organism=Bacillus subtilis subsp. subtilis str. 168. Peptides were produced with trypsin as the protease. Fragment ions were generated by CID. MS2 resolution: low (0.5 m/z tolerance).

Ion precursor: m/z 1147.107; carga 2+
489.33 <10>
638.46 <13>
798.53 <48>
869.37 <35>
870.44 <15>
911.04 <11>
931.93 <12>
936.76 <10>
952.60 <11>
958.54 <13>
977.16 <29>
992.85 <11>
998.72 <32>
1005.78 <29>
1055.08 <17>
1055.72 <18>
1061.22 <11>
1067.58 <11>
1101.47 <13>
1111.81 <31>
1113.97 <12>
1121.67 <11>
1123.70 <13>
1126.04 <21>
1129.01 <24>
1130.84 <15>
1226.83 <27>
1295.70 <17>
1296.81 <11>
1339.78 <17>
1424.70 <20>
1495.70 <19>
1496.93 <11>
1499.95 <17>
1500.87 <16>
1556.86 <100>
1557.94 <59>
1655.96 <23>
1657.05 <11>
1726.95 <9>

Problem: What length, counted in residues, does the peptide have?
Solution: 22 residues in total.

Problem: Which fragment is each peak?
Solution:
489.33 y4
798.53 y7 +PVI
869.37 y8 +A
998.72 y9 +E
1111.81 y10 +I
1226.83 y11 +D
1339.78 y12 +I
1499.95 y13 +C(cam)
1556.86 y14 +G
1655.96 y15 +V
1726.95 y16 +A
977.16 y18++ +PE
1005.78 y19++ +G
1055.08 y20++ +V
638.46 b7
1067.58 b11
1295.70 b13 +DI
1424.70 b14 +E
1495.70 b15 +A
870.44 y8 isotope
1296.81 b13 isotope
1500.87 y13 isotope
1557.94 y14 isotope
1657.05 y15 isotope

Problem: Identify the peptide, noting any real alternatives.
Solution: IAVGPEAVGC(cam)IDIEAPVIDNLK
Chance of being right: 0.99
Also possible: none close

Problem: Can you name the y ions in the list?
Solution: y4, y7, y8, y9, y10, y11, y12, y13, y14, y15, y16, y18, y19 and y20.

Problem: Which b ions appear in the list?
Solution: b7, b11, b13, b14 and b15.

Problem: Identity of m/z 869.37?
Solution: The annotation at m/z 869.37 is y8, which stands for the last 8 residues (APVIDNLK), charge 1+.